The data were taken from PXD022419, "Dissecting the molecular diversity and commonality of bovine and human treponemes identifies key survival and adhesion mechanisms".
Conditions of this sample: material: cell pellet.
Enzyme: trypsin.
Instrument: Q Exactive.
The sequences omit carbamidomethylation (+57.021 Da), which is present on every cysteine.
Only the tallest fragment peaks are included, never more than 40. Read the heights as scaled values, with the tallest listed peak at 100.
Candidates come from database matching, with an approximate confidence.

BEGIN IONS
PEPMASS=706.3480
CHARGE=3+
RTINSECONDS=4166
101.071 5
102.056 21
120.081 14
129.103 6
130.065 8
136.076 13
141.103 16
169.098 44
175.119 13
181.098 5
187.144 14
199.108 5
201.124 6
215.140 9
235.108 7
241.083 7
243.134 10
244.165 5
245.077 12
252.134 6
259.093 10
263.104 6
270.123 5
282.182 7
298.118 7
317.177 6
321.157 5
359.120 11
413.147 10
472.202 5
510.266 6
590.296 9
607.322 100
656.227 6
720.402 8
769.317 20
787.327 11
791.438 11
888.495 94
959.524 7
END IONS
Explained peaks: 175.119 -> y1+, 510.266 -> y4+, 607.322 -> y5+, 720.402 -> y6+, 791.438 -> y7+, 888.495 -> y8+, 959.524 -> y9+, 787.327 -> b6+, 321.157 -> y2-NH3+, 590.296 -> y5-NH3+, 298.118 -> b2-H2O+, 413.147 -> b3-H2O+, 656.227 -> b5-H2O+, 769.317 -> b6-H2O+, 102.056 -> a1+, 141.103 -> int. AP-CO, 169.098 -> int. AP, 181.098 -> int. PT-H2O, 199.108 -> int. PT, 215.140 -> int. LE-CO, 235.108 -> int. AY, 241.083 -> int. EE-H2O, 243.134 -> int. LE, 245.077 -> int. DE, 259.093 -> int. EE, 282.182 -> int. PAI, 359.120 -> int. DEN, 472.202 -> int. DENI, 136.076 -> imm. Y
Call: EWDENILEEAPAIPTAYR
Match probability: 90%
Modified residues: none; Formula: C95H141N23O32; Calculated monoisotopic mass: 2116.0113 Da; Share of listed intensity explained: 86%; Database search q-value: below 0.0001; From protein: Solute-binding protein family 5 domain-containing protein (HMPREF9195_01701, A0AA87NNS8); Order not fixed by the main ion series: E1-I6, L7-E9, T15-Y17